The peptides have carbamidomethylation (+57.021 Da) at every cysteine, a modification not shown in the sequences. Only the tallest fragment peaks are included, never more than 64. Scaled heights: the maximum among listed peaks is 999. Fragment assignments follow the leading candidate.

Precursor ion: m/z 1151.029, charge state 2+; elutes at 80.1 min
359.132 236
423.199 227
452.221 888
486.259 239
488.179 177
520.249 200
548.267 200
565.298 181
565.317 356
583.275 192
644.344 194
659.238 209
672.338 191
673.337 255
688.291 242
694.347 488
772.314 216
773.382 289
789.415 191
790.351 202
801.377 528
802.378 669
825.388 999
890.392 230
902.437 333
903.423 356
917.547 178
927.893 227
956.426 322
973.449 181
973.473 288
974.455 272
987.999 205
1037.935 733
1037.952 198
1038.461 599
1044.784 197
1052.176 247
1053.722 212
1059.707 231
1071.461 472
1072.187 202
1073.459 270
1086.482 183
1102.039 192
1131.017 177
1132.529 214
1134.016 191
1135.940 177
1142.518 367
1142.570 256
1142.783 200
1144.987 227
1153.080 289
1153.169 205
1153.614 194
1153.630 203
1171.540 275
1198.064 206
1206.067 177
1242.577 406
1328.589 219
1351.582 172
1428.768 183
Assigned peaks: y3 at 452.22, y4 at 565.32, y5 at 694.35, y6 at 825.39, y7 at 956.43, y8 at 1071.46, y11 at 1328.59, y18++ at 1037.95, b5 at 486.26, b6 at 672.34, b7 at 801.38, b8 at 902.44, b9 at 973.47, y16-H2O++ at 927.89, a6 at 644.34, a7 at 773.38, p-NH3++ at 1142.52, internal-N[Deamidated]GWE at 488.18
Leading candidate: LLSN[Deamidated]GWETASAVDMMELYNR
Est. probability: 0.90
Modified residues: deamidation on N4; Molecular formula: C99H153N25O34S2; Intensity explained: 37%; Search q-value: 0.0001; Source protein: Leucine carboxyl methyltransferase 1 (LCMT1, Q9UIC8); Neutral mass: 2300.043 Da

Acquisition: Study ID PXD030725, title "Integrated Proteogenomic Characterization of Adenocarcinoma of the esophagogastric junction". Material from Homo sapiens was analysed. Recorded for this sample: material: esophagogastric junction tissue. Proteolysis was carried out with trypsin. Spectra from autoflex.